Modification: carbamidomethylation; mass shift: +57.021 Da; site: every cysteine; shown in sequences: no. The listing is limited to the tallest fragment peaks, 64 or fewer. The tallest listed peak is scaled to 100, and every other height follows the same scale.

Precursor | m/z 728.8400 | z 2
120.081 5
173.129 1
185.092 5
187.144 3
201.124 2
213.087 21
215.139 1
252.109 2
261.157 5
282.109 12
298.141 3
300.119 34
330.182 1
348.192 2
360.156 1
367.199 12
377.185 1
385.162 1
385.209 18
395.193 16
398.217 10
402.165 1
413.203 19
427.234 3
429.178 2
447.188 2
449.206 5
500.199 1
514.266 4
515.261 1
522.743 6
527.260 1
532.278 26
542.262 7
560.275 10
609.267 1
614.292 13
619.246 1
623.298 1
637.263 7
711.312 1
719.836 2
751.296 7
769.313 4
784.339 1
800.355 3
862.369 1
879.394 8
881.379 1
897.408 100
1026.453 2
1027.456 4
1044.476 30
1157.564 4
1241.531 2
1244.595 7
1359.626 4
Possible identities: {"PDSLFPADSEHNK": 0.99}
Modified residues: none
Formula: C63H93N17O23
Calculated mass: 1455.6630 Da
Precursor error: +1.7 ppm
Source protein: Mitogen-activated protein kinase 10 (MAPK10, P53779)
Taxon: Homo sapiens
Observed mass: 1455.665 Da
Order not shown by the fragments: A7-D8, N12-K13
Matched peaks: 261.157 (y2); 398.217 (y3); 527.260 (y4); 614.292 (y5); 800.355 (y7); 897.408 (y8); 449.206 (y8^2); 1044.476 (y9); 522.743 (y9^2); 1157.564 (y10); 1244.595 (y11); 1359.626 (y12); 213.087 (b2); 300.119 (b3); 413.203 (b4); 560.275 (b5); 711.312 (y6-H2O); 879.394 (y8-H2O); 1027.456 (y9-NH3); 282.109 (b3-H2O); 395.193 (b4-H2O); 542.262 (b5-H2O); 185.092 (a2); 385.209 (a4); 532.278 (a5); 719.836 (p-H2O^2); 173.129 (internal SL-CO); 201.124 (internal SL); 252.109 (internal HN); 330.182 (internal SLF-H2O); 348.192 (internal SLF); 500.199 (internal PADSE); 637.263 (internal PADSEH); 120.081 (imm. F)

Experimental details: Sample from Homo sapiens. Fragmentation = HCD.